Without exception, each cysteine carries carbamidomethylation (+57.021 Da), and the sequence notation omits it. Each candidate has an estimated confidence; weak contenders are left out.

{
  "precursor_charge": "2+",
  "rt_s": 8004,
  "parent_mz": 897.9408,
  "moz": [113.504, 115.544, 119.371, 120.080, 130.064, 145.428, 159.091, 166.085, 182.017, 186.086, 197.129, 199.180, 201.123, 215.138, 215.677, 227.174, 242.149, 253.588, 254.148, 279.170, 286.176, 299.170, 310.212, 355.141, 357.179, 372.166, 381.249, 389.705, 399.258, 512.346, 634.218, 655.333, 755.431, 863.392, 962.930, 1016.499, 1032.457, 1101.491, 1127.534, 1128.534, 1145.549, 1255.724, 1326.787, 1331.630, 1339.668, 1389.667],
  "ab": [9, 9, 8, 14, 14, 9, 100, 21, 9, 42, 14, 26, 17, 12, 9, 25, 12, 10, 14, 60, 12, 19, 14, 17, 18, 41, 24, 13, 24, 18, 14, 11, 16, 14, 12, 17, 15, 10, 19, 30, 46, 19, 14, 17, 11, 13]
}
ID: LLTALNECTEWGQIF [almost certain]
PTMs: only the fixed ones
Molecular formula: C81H123N19O25S
Theoretical neutral mass: 1793.8658 Da
Error: +0.7 ppm
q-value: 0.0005
Measured neutral mass: 1793.867 Da
Explained peaks: 120.080 -> imm F, 159.091 -> imm W, 166.085 -> y1, 186.086 -> int GQ, 197.129 -> int LT-H2O, 199.180 -> a2, 215.138 -> int LT, 227.174 -> b2, 242.149 -> int QI, 279.170 -> y2, 286.176 -> int LTA, 299.170 -> int ALN, 310.212 -> b3-H2O, 357.179 -> int LNE, 372.166 -> int WGQ, 381.249 -> b4-H2O, 399.258 -> b4, 512.346 -> b5, 755.431 -> b7, 863.392 -> y7-NH3, 1016.499 -> b9, 1127.534 -> b10-H2O, 1128.534 -> b10-NH3, 1145.549 -> b10, 1331.630 -> b11

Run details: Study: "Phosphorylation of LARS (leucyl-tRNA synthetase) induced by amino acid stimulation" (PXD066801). Derived from Homo sapiens. Conditions of this sample: strain: HEK293T; material: cells; genotype: overexpression of FLAG-tagged LARS; extract: anti-FLAG affinity purification, in-gel digest of LARS band. Peptides were generated by digestion with trypsin. For these measurements the instrument was Orbitrap Eclipse.